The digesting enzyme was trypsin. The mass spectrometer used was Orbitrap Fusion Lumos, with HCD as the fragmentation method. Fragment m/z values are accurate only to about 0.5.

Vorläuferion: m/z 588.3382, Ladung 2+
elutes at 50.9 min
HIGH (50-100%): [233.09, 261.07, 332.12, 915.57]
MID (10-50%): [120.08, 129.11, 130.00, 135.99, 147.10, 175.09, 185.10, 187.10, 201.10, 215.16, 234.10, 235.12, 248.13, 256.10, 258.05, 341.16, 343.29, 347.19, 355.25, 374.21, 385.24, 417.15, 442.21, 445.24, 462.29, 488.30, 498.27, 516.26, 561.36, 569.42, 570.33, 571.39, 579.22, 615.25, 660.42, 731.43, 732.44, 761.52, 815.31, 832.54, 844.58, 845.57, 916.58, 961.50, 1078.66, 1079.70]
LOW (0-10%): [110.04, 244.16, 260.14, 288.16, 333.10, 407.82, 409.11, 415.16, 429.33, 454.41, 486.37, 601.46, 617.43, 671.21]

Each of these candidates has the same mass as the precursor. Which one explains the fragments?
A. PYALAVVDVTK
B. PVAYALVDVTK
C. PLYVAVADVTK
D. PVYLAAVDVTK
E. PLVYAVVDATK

(A)

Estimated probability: 0.99
Identified fragments: 147.10 = y1; 248.13 = y2; 347.19 = y3; 462.29 = y4; 561.36 = y5; 660.42 = y6; 731.43 = y7; 844.58 = y8; 915.57 = y9; 1078.66 = y10; 261.07 = b2; 332.12 = b3; 445.24 = b4; 516.26 = b5; 129.11 = y1-H2O; 498.27 = b5-H2O; 233.09 = a2; 488.30 = a5; 579.22 = p-H2O++; 135.99 = imm(Y); 732.44 = y7 M+1; 845.57 = y8 M+1; 916.58 = y9 M+1; 1079.70 = y10 M+1